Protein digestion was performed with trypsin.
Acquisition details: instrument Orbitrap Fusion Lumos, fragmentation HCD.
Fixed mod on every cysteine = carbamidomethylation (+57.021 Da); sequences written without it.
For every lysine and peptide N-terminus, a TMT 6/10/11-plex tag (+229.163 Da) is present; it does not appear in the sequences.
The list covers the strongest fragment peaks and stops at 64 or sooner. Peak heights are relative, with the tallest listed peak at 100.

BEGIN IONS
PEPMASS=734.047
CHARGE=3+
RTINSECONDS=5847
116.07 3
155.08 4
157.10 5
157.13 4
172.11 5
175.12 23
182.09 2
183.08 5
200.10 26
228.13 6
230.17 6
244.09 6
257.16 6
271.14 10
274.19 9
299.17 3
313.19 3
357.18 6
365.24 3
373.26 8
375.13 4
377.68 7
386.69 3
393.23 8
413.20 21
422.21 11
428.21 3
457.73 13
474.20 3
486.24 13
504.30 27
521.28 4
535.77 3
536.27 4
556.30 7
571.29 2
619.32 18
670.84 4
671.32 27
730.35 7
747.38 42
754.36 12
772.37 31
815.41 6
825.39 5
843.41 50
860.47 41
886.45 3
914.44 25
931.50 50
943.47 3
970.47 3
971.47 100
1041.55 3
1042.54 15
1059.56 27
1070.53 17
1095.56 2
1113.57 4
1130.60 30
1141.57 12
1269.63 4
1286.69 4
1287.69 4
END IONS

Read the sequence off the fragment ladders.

The uncharged mass of the precursor at m/z 734.047 (3+) is 2199.119 Da.

The y series goes from the C-terminus, and its starting value is water plus a proton (19.018):
y1 175.12: +156.10 = R
y2 274.19: +99.07 = V
y3 373.26: +99.07 = V
y4 504.30: +131.04 = M
y5 619.32: +115.02 = D
y6 747.38: +128.06 = Q
y7 860.47: +113.09 = L/I
y8 931.50: +71.03 = A
y9 1059.56: +128.06 = Q
y10 1130.60: +71.04 = A
y? 1286.69: +156.09 = a gap (could be R, or G + V, in either order)
Whole peptide (MH+) minus the last y ion: 913.44 = a gap, left open

From the N-terminus, the b series, with one proton (1.007) as its origin:
b1 393.23: +392.22 = Y with the terminal +229.16
b2 556.30: +163.07 = Y
b3 671.32: +115.02 = D
b4 772.37: +101.05 = T
b5 843.41: +71.04 = A
b6 914.44: +71.03 = A
b7 971.47: +57.03 = G
b8 1070.53: +99.06 = V
b9 1141.57: +71.04 = A
b10 1269.63: +128.06 = Q

matched_peptide = YYDTAAGVAQAIQDMVVR; calculated_mass = 2199.120 Da. These steps cannot tell L from I.

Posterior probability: 0.99
Fragment ions:
971.47: b7
843.41: b5
931.50: y8
747.38: y6
860.47: y7
772.37: b4
1130.60: y10
504.30: y4
671.32: b3
1059.56: y9
200.10: int(AQ)
914.44: b6
175.12: y1
619.32: y5
1070.53: b8
1042.54: y9-NH3
1141.57: b9
754.36: b4-H2O
271.14: int(AQA)
274.19: y2
393.23: b1
373.26: y3
730.35: y6-NH3
556.30: b2
357.18: int(IQD)
815.41: a5
228.13: int(AGV)
257.16: y2-NH3
230.17: cleaved tag
244.09: int(QD)
157.10: int(GV)
172.11: int(AQ-CO)
825.39: b5-H2O
375.13: int(QDM)
1113.57: y10-NH3
521.28: y9-H2O++
1269.63: b10
1287.69: y12 M+1
1286.69: y12
886.45: a6
1041.55: y9-H2O
299.17: int(VAQ)
313.19: int(QAI)
474.20: int(QDMV)
943.47: a7
428.21: int(AIQD)
365.24: a1